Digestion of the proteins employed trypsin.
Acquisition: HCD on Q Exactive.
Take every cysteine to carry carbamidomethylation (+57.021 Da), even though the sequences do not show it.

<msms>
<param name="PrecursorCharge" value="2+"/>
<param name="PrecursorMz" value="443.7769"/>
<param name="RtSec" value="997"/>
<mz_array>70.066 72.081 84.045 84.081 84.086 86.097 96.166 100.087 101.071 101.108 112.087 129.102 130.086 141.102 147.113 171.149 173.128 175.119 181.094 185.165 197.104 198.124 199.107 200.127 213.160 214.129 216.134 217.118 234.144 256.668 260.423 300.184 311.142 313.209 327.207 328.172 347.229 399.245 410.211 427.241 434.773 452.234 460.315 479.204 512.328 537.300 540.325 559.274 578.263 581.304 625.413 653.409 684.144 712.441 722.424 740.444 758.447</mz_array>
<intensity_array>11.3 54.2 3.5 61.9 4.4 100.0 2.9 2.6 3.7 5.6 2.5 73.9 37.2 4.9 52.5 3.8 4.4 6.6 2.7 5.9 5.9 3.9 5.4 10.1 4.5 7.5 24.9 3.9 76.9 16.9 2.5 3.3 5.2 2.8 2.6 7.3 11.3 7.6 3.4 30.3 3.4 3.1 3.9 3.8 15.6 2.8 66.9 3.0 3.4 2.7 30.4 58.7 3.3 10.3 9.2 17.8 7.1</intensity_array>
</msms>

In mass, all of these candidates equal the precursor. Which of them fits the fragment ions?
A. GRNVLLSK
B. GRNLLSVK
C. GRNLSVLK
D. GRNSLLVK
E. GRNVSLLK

The peptide is GRNVLLSK (A). Ion types: b and y; matched: 11 for A, 4 for B, 4 for C, 4 for D and 6 for E.

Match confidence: 99%
Interpreted peaks:
147.11  y1+ +K
234.14  y2+ +S
347.23  y3+ +L
460.32  y4+ +L
214.13  b2+ +GR
328.17  b3+ +N
427.24  b4+ +V
540.33  b5+ +L
653.41  b6+ +L
327.21  b6++
740.44  b7+ +S
129.10  y1-H2O+
130.09  y1-NH3+
216.13  y2-H2O+
217.12  y2-NH3+
197.10  b2-NH3+
311.14  b3-NH3+
410.21  b4-NH3+
722.42  b7-H2O+
399.25  a4+
512.33  a5+
625.41  a6+
434.77  prec-H2O++
185.17  int. VL-CO
213.16  int. VL
72.08  imm(V)
84.08  imm(K-NH3)
86.10  imm(L/I)
101.11  imm(K)
112.09  imm(R-NH3)